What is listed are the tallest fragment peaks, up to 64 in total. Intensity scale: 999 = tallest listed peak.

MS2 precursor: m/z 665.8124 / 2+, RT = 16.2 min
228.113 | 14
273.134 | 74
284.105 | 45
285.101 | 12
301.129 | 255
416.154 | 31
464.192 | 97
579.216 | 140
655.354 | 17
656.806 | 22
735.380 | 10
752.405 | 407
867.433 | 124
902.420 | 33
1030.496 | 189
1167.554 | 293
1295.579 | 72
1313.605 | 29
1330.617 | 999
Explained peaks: a_2 = 273.134, b_2 = 301.129, int(HYD) = 416.154, b_3 = 464.192, b_4 = 579.216, y_5 = 655.354, precursor-H2O^2 = 656.806, y_6-NH3 = 735.380, y_6 = 752.405, y_7 = 867.433, y_8 = 1030.496, y_9 = 1167.554, precursor = 1330.617
What it could be:
- YHYDPGFYLR (confidence 0.99)
Mods: none | Share of listed intensity explained: 93% | Backbone bonds with an ion: 5 of 9 | Source protein: DUF6268 domain-containing protein (Amuc_1434, B2UKY3) | Protein positions: 310-319 | Organism: Akkermansia muciniphila | Order taken from the database: G6-R10

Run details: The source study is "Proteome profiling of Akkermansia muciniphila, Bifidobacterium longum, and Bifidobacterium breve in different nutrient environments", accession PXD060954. Origin (species): Akkermansia muciniphila ATCC BAA-835. Cell pellets lysed in 8 M urea, reduced, FASP alkylation and trypsin digestion, C18 ZipTip desalting; nanoElute C18 (25 cm Aurora) separation on a timsTOF Pro in positive DDA-PASEF mode; spectral counting (NSAF) quantification. The sample: strain: ATCC BAA-835; treatment: monoculture; medium: BHI base medium; material: cell pellet; time: 24 h. The peptides result from digestion with trypsin. What were the spectra measured on? timsTOF Pro.